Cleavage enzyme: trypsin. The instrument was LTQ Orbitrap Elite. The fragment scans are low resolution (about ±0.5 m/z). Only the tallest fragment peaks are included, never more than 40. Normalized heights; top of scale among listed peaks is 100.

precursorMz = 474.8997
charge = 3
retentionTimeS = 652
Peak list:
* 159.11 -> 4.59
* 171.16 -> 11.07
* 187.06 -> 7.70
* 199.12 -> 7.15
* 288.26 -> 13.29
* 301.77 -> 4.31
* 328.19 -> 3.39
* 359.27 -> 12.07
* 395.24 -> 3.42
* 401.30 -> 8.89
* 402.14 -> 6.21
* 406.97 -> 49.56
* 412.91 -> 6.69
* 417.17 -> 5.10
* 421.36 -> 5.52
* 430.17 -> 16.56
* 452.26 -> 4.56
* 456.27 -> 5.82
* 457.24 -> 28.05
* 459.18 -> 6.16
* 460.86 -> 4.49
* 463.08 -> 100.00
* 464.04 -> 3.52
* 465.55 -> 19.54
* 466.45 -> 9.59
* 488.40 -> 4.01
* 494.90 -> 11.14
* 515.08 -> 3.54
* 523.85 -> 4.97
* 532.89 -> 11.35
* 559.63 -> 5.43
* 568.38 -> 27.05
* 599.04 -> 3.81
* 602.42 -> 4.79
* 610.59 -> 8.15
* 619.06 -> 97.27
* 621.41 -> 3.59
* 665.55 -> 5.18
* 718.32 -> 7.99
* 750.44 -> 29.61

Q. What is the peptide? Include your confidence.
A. GETFEEKNEALR 0.99

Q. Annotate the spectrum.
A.
  159.11 a2
  187.06 b2
  288.26 y2
  301.77 y5²⁺
  359.27 y3
  417.17 b4-H2O
  430.17 y7²⁺
  488.40 y4
  494.90 y8²⁺
  532.89 b9²⁺
  568.38 y9²⁺ or b10²⁺
  602.42 y5
  619.06 y10²⁺

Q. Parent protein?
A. PROP1-like PPR domain-containing protein (TB927.1.2990, Q4GYS4), residues 712 to 723.

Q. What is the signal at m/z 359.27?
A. m/z 359.27 represents y3, namely the last 3 residues (ALR), charge 1+.